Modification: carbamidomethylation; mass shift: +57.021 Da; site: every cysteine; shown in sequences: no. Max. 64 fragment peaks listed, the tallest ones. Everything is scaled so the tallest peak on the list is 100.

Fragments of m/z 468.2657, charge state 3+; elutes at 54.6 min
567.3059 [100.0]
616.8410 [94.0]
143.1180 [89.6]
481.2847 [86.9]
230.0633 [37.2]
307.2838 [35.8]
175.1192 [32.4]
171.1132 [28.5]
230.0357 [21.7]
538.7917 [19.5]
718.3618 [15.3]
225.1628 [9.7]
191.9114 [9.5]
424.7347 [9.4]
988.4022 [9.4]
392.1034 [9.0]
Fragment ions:
y1 +R	175.1192
y6^2	424.7347
y7^2 +I	481.2847
y8^2 +D	538.7917
y9^2 +G	567.3059
y10^2 +V	616.8410
b2 +GL	171.1132
y5-17	718.3618
a2	143.1180
Candidates:
1) GLVGDIIQRFER (99%)
Modifications: none; Elemental formula: C62H103N19O18; Calculated mass: 1401.7728 Da; Bond coverage: 6 of 11; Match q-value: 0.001; Order taken from the database: G1-L2, I7-E11

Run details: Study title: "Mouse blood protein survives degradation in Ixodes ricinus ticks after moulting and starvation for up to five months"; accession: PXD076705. Sample: Ixodes ricinus. Protein digestion was performed with trypsin. Note that the data were acquired on Q Exactive HF with HCD fragmentation.